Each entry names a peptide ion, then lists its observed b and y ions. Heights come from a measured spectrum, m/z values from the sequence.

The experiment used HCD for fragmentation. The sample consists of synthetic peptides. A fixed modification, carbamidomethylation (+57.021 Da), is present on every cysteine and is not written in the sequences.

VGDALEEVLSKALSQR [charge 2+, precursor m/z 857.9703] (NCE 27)
390.210  500 y3
503.294  250 y4
574.331  749 y5
714.330  250 b7
722.412  749 y13^2
789.458  749 y7
813.399  500 b8
902.542  999 y8
1001.610  500 y9
1130.653  500 y10
1259.695  749 y11

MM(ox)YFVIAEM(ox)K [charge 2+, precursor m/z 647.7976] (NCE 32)
147.113  60 y1
279.083  999 b2
294.148  360 y2
423.191  130 y3
442.146  330 b3
494.228  430 y4
582.277  30 y9^2
589.215  80 b4
607.312  430 y5
688.283  40 b5
706.380  390 y6
801.367  20 b6
853.449  390 y7
1016.512  539 y8
1163.547  50 y9

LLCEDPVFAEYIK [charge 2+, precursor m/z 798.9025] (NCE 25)
147.113  60 y1
227.175  250 b2
260.197  50 y2
387.206  270 b3
423.260  90 y3
483.768  30 y8^2
516.249  90 b4
541.282  10 y9^2
552.303  80 y4
623.340  150 y5
631.276  210 b5
685.818  999 y11^2
742.361  140 y12^2
770.408  190 y6
827.397  40 b7
869.477  40 y7
966.529  929 y8
974.465  30 b8
1045.502  20 b9
1081.556  500 y9
1174.545  30 b10
1210.599  430 y10
1337.608  20 b11
1370.630  569 y11
1450.692  20 b12
1483.714  20 y12

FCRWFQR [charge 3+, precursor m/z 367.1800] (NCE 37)
175.119  999 y1
303.178  290 y2
396.717  90 y5^2
450.246  390 y3
464.207  70 b3
476.732  360 y6^2
636.325  519 y4
650.287  160 b4
797.355  20 b5

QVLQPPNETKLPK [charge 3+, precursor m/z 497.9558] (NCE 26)
147.113  20 y1
228.134  40 b2
244.166  110 y2
293.700  10 y5^2
341.218  60 b3
463.769  70 y8^2
469.277  20 b4
512.295  999 y9^2
568.309  70 b10^2
586.392  20 y5
632.867  30 y11^2
715.435  20 y6
829.478  20 y7
926.531  50 y8
1023.583  70 y9

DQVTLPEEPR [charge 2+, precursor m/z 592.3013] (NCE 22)
244.093  559 b2
272.172  70 y2
343.161  260 b3
401.214  20 y3
444.209  140 b4
470.759  30 y8^2
557.293  120 b5
627.310  999 y5
740.394  200 y6
841.441  609 y7
940.510  290 y8